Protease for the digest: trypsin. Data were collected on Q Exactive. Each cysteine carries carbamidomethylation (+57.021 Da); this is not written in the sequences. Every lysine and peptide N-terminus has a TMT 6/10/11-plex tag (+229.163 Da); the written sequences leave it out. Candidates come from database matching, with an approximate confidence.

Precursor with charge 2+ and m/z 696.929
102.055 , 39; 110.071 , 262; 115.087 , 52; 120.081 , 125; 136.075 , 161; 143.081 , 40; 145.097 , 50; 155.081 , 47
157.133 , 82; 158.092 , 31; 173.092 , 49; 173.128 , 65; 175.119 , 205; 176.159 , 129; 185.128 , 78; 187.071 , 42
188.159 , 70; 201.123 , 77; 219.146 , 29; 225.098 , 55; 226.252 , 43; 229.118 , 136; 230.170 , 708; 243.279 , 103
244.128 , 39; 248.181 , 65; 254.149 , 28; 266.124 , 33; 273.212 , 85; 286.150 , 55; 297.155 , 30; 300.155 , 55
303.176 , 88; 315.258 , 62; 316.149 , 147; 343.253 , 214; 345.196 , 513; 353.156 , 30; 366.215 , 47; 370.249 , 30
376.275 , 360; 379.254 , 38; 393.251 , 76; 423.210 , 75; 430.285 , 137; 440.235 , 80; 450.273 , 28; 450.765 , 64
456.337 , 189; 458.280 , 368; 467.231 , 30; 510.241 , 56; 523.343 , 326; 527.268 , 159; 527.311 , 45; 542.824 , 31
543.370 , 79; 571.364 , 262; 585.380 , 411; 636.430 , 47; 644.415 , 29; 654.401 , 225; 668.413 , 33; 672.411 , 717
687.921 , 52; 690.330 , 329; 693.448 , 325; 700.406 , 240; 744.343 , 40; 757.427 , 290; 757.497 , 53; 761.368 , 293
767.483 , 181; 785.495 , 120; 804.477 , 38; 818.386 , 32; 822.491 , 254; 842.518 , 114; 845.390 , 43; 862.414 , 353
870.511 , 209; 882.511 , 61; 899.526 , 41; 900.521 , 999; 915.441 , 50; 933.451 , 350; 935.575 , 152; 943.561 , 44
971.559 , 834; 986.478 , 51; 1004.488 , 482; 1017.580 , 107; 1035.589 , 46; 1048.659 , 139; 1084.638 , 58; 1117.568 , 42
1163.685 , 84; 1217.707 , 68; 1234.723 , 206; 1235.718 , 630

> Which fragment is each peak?
y1 (376.275); y2 (523.343); y3 (636.430); y4 (693.448); y5 (822.491); y6 (935.575); y7 (1048.659); b1 (345.196); b2 (458.280); b3 (571.364); b4 (700.406); b5 (757.427); b6 (870.511); b7 (1017.580); y5-H2O (804.477); a2 (430.285); a3 (543.370); a4 (672.411); a6 (842.518); prec-H2O 2+ (687.921); internal LEG (300.155); immonium E (102.055); immonium F (120.081); cleaved tag (230.170)

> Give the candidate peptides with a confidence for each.
DLLEGIFK [0.99]